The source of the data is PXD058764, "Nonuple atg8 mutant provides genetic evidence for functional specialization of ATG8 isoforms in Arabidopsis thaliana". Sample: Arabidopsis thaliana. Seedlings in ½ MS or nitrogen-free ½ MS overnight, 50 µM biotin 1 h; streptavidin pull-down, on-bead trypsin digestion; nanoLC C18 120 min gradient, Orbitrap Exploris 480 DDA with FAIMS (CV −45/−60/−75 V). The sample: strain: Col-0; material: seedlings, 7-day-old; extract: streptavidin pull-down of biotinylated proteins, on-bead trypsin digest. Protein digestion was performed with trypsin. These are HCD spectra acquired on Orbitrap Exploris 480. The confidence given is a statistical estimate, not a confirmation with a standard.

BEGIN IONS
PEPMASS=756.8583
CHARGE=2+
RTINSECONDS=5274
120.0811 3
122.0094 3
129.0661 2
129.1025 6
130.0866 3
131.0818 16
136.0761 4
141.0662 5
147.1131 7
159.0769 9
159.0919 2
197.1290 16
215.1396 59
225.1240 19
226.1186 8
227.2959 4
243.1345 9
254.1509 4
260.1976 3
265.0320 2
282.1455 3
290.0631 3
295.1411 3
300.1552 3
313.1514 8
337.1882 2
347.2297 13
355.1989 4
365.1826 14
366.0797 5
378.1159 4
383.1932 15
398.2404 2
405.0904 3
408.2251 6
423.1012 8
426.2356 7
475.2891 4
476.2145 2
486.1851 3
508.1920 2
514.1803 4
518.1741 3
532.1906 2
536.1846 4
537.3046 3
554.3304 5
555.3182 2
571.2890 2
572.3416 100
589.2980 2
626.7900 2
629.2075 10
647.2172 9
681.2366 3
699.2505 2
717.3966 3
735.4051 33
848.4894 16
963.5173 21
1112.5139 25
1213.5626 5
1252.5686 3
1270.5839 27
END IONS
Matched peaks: y5 (572.3416); a2 (215.1396); y6 (735.4051); y11 (1270.5839); y9 (1112.5139); y8 (963.5173); b2-18 (225.1240); y7 (848.4894); int GT-28 (131.0818); b4-18 (383.1932); y3 (347.2297); b2 (243.1345); int GT (159.0769); b6-18 (647.2172); int PQS (313.1514); int GTC[+45.9877]D (423.1012); int PQ (226.1186); y1 (147.1131); int PQSL (426.2356); y1-18 (129.1025); y10 (1213.5626); int GT-18 (141.0662); int TC[+45.9877]D (366.0797); y5-18 (554.3304); imm Y (136.0761); y4 (475.2891); int C[+45.9877]DL (378.1159); y1-17 (130.0866); b3 (300.1552); y11-18 (1252.5686); b3-18 (282.1455); y6-18 (717.3966); int PQS-18 (295.1411); y2 (260.1976); y11-18(2+) (626.7900); int C[+45.9877]D (265.0320); int YPQS (476.2145); b5-18 (532.1906); y5-17 (555.3182)
Peptide candidates:
- ELGTC[+45.9877]DLYPQSLK (99%)
Modifications: methylthio (MMTS) blocking on C5
Elemental formula: C65H105N15O22S2
Calculated monoisotopic mass: 1511.7000 Da
Precursor error: +1.4 ppm
Matched intensity: 82%
Bonds covered: 11 of 12
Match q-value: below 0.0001
Residues the ladder does not order: E1-L2